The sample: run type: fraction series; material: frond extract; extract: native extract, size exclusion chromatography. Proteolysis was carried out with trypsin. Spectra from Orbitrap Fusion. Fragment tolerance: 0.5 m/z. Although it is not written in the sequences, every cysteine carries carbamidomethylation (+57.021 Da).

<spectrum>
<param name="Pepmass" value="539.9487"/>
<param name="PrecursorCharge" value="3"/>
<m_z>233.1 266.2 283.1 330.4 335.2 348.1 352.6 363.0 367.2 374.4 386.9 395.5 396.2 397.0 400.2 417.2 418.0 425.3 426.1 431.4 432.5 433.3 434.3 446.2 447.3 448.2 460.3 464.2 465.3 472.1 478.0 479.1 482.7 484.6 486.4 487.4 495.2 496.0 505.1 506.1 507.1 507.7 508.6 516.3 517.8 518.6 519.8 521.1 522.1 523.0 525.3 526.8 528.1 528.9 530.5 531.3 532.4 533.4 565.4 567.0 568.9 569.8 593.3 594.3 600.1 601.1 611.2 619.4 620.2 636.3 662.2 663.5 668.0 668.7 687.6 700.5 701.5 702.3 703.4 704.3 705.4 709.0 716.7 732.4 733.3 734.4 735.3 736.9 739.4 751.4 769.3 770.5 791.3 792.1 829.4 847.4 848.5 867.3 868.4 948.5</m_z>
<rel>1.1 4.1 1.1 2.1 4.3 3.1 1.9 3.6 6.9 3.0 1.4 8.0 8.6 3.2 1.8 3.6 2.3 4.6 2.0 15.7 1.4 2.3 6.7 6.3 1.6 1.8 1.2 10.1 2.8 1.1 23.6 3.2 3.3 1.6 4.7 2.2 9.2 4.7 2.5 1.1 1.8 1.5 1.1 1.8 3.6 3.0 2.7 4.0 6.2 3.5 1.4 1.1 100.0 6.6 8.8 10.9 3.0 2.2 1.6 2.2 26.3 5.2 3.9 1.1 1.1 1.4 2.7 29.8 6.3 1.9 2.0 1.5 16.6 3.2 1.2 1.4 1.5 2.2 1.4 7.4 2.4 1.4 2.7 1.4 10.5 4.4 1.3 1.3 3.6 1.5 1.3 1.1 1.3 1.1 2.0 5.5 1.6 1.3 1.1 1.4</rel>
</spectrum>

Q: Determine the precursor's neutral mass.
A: Subtract 1.00728 from the m/z and multiply the result by 3: 1616.824 Da.

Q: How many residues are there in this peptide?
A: 15 amino acid residues.

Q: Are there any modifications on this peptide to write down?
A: Yes, it bears oxidation on M11.

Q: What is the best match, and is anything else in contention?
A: EGPPTFQKPAM(ox)TVAK
Estimated probability: 0.99
Could also be: none close

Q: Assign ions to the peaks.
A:
733.3	y7
367.2	y7++
431.4	y8++
495.2	y9++
568.9	y10++
668.0	y12++
478.0	y13+++
266.2	b3-H2O
464.2	b5-H2O
619.4	y11++ or y6-NH3
465.3	b5-H2O isotope
734.4	y7 isotope

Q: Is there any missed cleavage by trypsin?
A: Count: 0.

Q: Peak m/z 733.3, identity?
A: At m/z 733.3 the ion is y7, which denotes the last 7 residues (PAMTVAK), charge 1+.

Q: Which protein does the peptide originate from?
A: Ribulose bisphosphate carboxylase/oxygenase activase, chloroplastic (KP509_12G094500, A0A8T2TL93), residues 414 to 428; number of other genes with the same peptide: 2.